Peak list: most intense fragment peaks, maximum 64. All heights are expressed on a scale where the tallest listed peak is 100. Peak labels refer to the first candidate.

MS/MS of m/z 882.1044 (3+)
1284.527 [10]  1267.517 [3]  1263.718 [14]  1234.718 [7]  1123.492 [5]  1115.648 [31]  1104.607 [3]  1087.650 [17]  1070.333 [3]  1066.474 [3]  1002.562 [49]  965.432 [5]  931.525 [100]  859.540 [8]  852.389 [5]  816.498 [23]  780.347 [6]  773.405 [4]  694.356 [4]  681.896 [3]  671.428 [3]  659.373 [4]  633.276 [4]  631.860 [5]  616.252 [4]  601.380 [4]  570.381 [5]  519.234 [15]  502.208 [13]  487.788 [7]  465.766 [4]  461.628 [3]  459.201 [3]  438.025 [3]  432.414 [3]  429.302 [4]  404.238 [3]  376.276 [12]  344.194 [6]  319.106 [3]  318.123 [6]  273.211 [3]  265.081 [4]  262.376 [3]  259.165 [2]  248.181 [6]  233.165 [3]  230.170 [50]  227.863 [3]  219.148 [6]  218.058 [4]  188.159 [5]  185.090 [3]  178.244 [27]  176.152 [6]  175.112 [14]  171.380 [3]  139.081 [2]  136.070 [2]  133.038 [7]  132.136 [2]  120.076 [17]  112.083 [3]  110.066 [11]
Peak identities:
m/z 519.234: y(4)
m/z 633.276: y(5) +N
m/z 780.347: y(6) +F
m/z 965.432: y(8) +NA
m/z 1066.474: y(9) +T
m/z 1123.492: y(10) +G
m/z 816.498: b(3) +(tmt)-K(tmt)ND
m/z 931.525: b(4) +D
m/z 1002.562: b(5) +A
m/z 1115.648: b(6) +L
m/z 631.860: b(7)++ +F
m/z 318.123: y(2)-NH3
m/z 502.208: y(4)-NH3
m/z 616.252: y(5)-NH3
m/z 1087.650: a(6)
m/z 185.090: int(PS)
m/z 218.058: int(C(cam)G)
m/z 319.106: int(C(cam)GT)
m/z 230.170: tag ion
Peptide call: (tmt)-K(tmt)NDDALFVC(cam)GTNAFNPSC(cam)R
Probability correct: 99%
Next best: -
Modifications: a TMT 6/10/11-plex tag on the N-terminus, a TMT 6/10/11-plex tag on K1, carbamidomethylation on C9 and carbamidomethylation on C18
Error: -1.0 ppm
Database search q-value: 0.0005
Source protein: Semaphorin-6A (SEMA6A, Q9H2E6)
Protein positions: 127-145
Protein's organism: Homo sapiens
Order not fixed by the main ion series: K1-D3, V8-C9, N12-A13, P16-R19

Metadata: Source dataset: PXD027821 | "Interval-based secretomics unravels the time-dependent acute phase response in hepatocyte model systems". Taxon: Homo sapiens. Secretomes dried, processed by SP3, digested with trypsin/LysC, TMT-labelled, pooled, high-pH reversed-phase fractionated into 8 fractions; nanoLC C18 50 cm, DDA on Q Exactive Plus or Orbitrap Fusion Lumos. Experimental condition: material: secretome (cell culture supernatant). The protease used was trypsin.